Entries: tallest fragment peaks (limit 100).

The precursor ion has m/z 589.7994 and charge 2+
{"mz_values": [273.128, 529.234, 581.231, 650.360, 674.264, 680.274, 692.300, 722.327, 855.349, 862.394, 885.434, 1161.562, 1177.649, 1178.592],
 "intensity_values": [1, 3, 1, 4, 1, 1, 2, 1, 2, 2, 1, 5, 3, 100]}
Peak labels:
* 650.360 = y6
* 529.234 = b5
* 692.300 = b6 +Y
* 862.394 = b8 +LG
* 1178.592 = parent
Hits:
1) REAGDYLGAAR	probable, 90%
Modified residues: none; Calculated monoisotopic mass: 1177.5840 Da; Precursor mass error: +0.2 ppm; Intensity explained: 87%; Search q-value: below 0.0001; Taxon: Caulobacter vibrioides; Order not fixed by the main ion series: R1-D5, L7-G8, A9-R11

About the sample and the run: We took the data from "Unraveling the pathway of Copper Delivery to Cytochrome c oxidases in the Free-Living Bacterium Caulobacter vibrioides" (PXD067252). This sample is of Caulobacter vibrioides NA1000 origin. The sample: strain: NA1000; material: whole cells. Proteins were digested with trypsin. These spectra were measured on timsTOF Pro.